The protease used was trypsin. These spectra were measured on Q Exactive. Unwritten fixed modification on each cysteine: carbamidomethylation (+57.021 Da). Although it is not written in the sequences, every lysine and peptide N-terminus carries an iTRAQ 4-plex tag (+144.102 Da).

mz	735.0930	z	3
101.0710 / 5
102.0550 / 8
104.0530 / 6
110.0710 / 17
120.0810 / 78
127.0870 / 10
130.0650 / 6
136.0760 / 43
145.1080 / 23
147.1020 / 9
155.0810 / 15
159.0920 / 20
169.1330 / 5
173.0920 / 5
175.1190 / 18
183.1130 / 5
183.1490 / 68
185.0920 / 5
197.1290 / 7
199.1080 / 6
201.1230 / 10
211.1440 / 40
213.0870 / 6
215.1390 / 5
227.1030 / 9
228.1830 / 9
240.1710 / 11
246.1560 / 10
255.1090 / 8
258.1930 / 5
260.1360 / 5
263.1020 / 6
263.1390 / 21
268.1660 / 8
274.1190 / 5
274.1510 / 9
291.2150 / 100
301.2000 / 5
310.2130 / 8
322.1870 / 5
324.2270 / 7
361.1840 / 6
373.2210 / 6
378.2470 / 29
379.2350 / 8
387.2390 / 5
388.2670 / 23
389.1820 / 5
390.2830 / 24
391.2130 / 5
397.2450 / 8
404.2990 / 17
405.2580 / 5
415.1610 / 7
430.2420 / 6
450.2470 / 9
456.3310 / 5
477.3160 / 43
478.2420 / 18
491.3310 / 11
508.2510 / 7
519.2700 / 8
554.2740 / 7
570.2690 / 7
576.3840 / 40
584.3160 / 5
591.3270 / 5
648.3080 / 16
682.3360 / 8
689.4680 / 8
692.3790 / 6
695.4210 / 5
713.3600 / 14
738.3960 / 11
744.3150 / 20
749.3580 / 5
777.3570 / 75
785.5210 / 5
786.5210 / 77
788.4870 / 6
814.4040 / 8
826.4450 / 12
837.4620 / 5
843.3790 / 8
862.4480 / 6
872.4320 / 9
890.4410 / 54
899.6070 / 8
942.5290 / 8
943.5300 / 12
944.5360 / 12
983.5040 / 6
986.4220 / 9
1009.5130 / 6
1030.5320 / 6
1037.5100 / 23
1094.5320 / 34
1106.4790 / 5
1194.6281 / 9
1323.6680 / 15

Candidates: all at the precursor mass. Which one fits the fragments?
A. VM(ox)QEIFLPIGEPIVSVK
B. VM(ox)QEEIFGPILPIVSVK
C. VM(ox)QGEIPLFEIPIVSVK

Option B. Counting the matched b and y ions gives 9 for A, 14 for B and 9 for C.

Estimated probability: 0.99
Peak identities: y1 at 291.2150; y2 at 390.2830; y3 at 477.3160; y4 at 576.3840; y5 at 689.4680; y6 at 786.5210; y7 at 899.6070; b2 at 391.2130; b3 at 519.2700; b4 at 648.3080; b5 at 777.3570; b6 at 890.4410; b7 at 1037.5100; b8 at 1094.5320; b4-CH4SO at 584.3160; b5-CH4SO at 713.3600; b6-CH4SO at 826.4450; b6-H2O at 872.4320; b8-CH4SO at 1030.5320; a5 at 749.3580; a6 at 862.4480; a7 at 1009.5130; int(GP-CO) at 127.0870; int(GP) at 155.0810; int(PI-CO) at 183.1490; int(PI) at 211.1440; int(GPI) at 268.1660; int(PIV) at 310.2130; int(PIL) at 324.2270; int(PIVS) at 397.2450; imm(Q) at 101.0710; imm(E) at 102.0550; imm(M) at 104.0530; imm(F) at 120.0810; whole tag at 145.1080